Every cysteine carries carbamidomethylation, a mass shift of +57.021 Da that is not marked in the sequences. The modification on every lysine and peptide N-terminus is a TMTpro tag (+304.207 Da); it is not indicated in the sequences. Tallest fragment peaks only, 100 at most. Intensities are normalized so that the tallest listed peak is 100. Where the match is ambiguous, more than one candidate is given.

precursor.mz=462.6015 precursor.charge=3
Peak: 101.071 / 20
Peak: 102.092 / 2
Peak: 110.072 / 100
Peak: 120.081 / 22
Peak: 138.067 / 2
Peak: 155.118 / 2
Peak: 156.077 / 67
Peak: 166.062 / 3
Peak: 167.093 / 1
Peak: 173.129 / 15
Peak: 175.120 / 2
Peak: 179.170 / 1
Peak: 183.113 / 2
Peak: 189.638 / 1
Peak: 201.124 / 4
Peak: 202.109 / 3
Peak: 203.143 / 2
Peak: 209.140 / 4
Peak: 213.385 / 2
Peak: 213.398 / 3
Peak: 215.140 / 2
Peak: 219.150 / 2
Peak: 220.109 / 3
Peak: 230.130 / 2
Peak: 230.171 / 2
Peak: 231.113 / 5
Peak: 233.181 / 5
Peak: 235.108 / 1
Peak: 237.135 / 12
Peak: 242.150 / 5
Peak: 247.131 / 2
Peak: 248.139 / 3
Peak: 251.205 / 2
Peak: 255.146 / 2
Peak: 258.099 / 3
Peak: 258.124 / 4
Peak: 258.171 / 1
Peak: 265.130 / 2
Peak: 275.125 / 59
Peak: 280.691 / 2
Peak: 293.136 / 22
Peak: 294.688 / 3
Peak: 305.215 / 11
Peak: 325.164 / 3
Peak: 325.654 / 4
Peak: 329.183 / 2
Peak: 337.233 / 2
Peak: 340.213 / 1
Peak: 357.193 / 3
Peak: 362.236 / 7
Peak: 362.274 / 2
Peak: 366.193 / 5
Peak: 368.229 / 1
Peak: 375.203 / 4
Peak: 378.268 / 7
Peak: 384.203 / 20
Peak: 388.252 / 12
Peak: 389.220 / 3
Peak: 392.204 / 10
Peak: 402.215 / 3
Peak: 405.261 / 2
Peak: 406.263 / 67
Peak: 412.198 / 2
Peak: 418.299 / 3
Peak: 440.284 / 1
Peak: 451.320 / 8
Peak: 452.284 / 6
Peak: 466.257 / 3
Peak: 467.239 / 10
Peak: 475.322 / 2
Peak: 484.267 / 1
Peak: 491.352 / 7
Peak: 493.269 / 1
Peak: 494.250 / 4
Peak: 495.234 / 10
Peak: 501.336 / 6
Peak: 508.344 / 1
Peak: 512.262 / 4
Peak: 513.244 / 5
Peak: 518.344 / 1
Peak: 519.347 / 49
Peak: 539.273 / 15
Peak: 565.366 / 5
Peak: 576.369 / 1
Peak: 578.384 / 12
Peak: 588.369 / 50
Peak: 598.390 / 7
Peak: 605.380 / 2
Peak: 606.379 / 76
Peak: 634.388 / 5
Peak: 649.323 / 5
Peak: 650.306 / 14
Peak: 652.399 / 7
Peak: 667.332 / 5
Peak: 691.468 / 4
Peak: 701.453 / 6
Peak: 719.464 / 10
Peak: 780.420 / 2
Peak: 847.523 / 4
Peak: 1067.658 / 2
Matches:
1) TLSLQFVHH | 0.99
Elemental formula: C58[13C]7H101N15[15N]2O16; Theoretical neutral mass: 1384.7788 Da; Error: +2.8 ppm; Explained intensity: 78%; Protein's organism: Homo sapiens; Termini: one end was not made by the enzyme
Annotation: 156.08 (y1) | 293.14 (y2) | 392.20 (y3) | 539.27 (y4) | 667.33 (y5) | 780.42 (y6) | 406.26 (b1) | 519.35 (b2) | 606.38 (b3) | 719.46 (b4) | 847.52 (b5) | 138.07 (y1-H2O) | 275.13 (y2-H2O) | 650.31 (y5-NH3) | 325.65 (y5-NH3^2+) | 501.34 (b2-H2O) | 588.37 (b3-H2O) | 701.45 (b4-H2O) | 378.27 (a1) | 491.35 (a2) | 578.38 (a3) | 691.47 (a4) | 173.13 (int. LS-CO) | 183.11 (int. LS-H2O) | 201.12 (int. LS) | 209.14 (int. VH-CO) | 237.14 (int. VH) | 242.15 (int. LQ) | 329.18 (int. SLQ) | 375.20 (int. QFV) | 384.20 (int. FVH) | 389.22 (int. LQF) | 512.26 (int. QFVH) | 101.07 (Q immonium) | 110.07 (H immonium) | 120.08 (F immonium) | 305.22 (tag ion)

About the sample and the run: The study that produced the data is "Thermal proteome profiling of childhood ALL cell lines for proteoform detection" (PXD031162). Taxonomy: Homo sapiens. Sample conditions: material: cells; health: childhood B cell precursor acute lymphoblastic leukemia; extract: soluble protein after heat treatment; fraction: 55. The peptides come from proteins digested with trypsin. These are HCD spectra acquired on Q Exactive HF.